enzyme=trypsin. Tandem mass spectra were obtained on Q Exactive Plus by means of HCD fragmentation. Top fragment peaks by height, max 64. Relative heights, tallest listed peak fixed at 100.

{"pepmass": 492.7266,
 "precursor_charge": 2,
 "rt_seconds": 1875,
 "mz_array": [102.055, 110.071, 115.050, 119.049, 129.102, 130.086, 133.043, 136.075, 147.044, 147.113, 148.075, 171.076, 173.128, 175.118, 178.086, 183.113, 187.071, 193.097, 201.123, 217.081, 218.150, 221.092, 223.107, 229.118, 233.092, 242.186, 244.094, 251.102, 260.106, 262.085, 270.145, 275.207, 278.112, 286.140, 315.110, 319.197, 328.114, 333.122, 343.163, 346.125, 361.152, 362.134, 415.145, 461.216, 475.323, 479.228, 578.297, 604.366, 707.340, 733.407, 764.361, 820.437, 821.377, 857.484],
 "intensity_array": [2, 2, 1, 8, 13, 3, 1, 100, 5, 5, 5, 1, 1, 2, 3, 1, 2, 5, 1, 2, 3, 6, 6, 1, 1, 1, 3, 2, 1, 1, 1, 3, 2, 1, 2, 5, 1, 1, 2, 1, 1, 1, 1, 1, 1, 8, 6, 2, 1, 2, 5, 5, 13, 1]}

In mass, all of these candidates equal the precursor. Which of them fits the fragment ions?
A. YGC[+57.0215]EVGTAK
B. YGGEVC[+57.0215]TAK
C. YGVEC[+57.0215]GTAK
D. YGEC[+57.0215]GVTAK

B
Counting the matched b and y ions gives 6 for A, 10 for B, 6 for C and 6 for D.

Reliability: very strong, 99%
Ion assignments: y1 = 147.113 | y2 = 218.150 | y3 = 319.197 | y4 = 479.228 | y5 = 578.297 | y6 = 707.340 | y7 = 764.361 | y8 = 821.377 | b2 = 221.092 | b3 = 278.112 | y1-H2O = 129.102 | y1-NH3 = 130.086 | y2-NH3 = 201.123 | y4-H2O = 461.216 | b3-H2O = 260.106 | a2 = 193.097 | internal GG = 115.050 | internal GE = 187.071 | internal EV = 229.118 | internal GGE = 244.094 | internal C[+57.0215]T = 262.085 | internal GEV = 286.140 | internal C[+57.0215]TA-H2O = 315.110 | internal C[+57.0215]TA = 333.122 | internal GGEV = 343.163 | internal VC[+57.0215]T = 361.152 | Imm-E = 102.055 | Imm-C(cam) = 133.043 | Imm-Y = 136.075